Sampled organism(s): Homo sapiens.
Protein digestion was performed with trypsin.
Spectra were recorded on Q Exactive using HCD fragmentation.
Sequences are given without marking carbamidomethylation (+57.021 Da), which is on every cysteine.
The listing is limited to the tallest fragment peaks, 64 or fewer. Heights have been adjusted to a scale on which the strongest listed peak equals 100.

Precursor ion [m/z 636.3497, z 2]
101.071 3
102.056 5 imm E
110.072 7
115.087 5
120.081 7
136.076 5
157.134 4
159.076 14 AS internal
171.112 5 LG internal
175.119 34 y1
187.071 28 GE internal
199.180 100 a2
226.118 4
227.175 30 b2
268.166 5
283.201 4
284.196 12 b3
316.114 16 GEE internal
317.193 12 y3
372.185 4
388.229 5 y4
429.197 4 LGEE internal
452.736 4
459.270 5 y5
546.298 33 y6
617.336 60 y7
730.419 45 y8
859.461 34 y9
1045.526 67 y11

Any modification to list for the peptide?
No, there is none to report.

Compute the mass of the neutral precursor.
1270.685 Da = 2 × (m/z − 1.00728).

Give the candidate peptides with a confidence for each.
LLGEELASAAAAR - near certain, 99%

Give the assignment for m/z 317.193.
The peak at m/z 317.193 is assigned to y3, which represents the last 3 residues (AAR), charge 1+.

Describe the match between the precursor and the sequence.
The error is -2.6 ppm relative to the theoretical m/z of 636.3513.

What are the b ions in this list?
b2 and b3.

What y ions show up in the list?
y1, y3, y4, y5, y6, y7, y8, y9 and y11.